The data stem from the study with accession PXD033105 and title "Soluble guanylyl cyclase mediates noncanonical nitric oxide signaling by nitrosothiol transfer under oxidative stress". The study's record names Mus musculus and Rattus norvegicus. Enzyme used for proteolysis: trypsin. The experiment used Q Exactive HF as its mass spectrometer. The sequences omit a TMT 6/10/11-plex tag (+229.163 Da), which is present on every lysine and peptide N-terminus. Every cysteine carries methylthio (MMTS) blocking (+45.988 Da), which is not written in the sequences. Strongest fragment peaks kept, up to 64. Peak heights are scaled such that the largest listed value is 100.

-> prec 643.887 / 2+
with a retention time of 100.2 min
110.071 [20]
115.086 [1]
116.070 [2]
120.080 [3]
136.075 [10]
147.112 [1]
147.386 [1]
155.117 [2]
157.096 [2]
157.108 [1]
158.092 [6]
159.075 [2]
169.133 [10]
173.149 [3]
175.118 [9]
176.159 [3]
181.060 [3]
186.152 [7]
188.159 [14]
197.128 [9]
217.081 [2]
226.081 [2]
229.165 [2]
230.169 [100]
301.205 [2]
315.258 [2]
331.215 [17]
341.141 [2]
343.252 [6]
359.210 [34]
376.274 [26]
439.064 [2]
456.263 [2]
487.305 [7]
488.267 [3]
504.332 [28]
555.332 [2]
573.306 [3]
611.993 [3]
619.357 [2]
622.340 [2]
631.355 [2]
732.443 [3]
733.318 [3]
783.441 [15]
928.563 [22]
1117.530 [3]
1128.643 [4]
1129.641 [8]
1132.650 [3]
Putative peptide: EPVDLQK
Match probability: 0.80
Alternatives: EPVLDQK, 0.05
These differ by one swap of neighbours.
Neutral mass: 1285.759 Da
Identified fragments, taking the likeliest candidate: 230.169 whole tag; 359.210 b1; 504.332 y2; 376.274 y1; 928.563 y6; 331.215 a1; 783.441 b5; 487.305 y2-NH3; 732.443 y4; 555.332 b3; 456.263 b2